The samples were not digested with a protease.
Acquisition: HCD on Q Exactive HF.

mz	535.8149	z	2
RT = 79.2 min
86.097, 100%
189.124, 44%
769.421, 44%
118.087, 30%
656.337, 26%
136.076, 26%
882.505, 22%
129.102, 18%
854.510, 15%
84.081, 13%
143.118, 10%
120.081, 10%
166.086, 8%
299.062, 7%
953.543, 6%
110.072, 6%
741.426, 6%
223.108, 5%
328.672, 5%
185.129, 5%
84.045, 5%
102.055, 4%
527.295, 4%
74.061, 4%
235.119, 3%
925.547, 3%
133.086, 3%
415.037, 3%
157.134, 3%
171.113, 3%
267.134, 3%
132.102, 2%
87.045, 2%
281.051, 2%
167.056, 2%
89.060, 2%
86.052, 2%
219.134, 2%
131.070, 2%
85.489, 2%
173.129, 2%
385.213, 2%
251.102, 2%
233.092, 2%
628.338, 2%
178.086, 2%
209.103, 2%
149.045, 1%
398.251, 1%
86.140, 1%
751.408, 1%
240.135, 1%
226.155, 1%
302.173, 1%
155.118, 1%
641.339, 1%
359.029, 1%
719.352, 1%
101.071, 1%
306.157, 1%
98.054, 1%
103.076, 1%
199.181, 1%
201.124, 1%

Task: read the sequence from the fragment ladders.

The precursor's neutral mass is 1069.615 Da, given m/z 535.8149 and charge 2+.

b ladder as read from the N-terminus, with a proton (1.007) as the base:
b(n) 398.251: +397.244 = residues not identified by this step
b(n) 527.295: +129.044 = E
b(n) 656.337: +129.042 = E
b(n) 769.421: +113.084 = L/I
b(n) 882.505: +113.084 = L/I
b(n) 953.543: +71.038 = A
Taking water and the last b ion from MH+ leaves 99.07 = V

Partial sequence: {397.244}EELLAV. Any L could be I.

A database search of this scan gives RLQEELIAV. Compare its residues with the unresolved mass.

RLQ weighs 397.244, for the gap of 397.244.
The peptide's calculated mass is 1069.613 Da.

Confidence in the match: confident
Assigned peaks: imm(E-H2O) at 84.05, imm(L/I) at 86.10, imm(Q) at 101.07, imm(E) at 102.06, y1+ at 118.09, internal-IA-CO at 157.13, y2-H2O+ at 171.11, internal-IA at 185.13, y2+ at 189.12, b5++ at 328.67, b6++ at 385.21, b3+ at 398.25, b4+ at 527.30, a5+ at 628.34, b5+ at 656.34, a6+ at 741.43, b6-H2O+ at 751.41, b6+ at 769.42, a7+ at 854.51, b7+ at 882.51, a8+ at 925.55, b8+ at 953.54